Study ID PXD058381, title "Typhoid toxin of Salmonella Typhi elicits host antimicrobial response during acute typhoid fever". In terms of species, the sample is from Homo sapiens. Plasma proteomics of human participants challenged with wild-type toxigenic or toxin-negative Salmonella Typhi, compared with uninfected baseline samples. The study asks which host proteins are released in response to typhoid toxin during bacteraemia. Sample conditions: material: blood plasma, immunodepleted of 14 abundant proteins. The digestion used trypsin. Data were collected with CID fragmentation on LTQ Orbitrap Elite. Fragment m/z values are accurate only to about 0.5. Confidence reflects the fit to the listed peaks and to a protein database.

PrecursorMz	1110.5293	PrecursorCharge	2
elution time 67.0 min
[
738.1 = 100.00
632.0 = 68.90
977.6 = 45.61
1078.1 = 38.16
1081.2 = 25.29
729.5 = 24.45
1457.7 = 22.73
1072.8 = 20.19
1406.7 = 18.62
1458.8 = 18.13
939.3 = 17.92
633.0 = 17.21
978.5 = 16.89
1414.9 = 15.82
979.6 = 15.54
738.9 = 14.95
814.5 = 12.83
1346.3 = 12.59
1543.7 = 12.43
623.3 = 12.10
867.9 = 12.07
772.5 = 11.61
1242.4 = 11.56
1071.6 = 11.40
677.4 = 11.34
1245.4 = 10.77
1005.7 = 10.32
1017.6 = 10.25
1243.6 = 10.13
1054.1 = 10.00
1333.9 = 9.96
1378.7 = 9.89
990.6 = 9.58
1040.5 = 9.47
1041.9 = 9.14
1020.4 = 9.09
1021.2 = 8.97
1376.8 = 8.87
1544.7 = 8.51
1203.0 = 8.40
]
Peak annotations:
| m/z | ion |
|---|---|
| 677.4 | y6 |
| 814.5 | y7 +H |
| 977.6 | y8 +Y |
| 632.0 | y10++ +RE |
| 738.1 | y12++ +PD |
| 867.9 | y14++ +ME |
| 990.6 | y17++ +SSA |
| 1406.7 | b12 |
| 1543.7 | b13 +H |
| 772.5 | b13++ |
| 1457.7 | y12-NH3 |
| 1378.7 | a12 |
| 978.5 | y8 13C |
| 1458.8 | y12-NH3 13C |
| 1544.7 | b13 13C |
Rank 1: (fo)-IVSSAMEPDREYHFGQAVR - unlikely
Precursor neutral mass: 2219.044 Da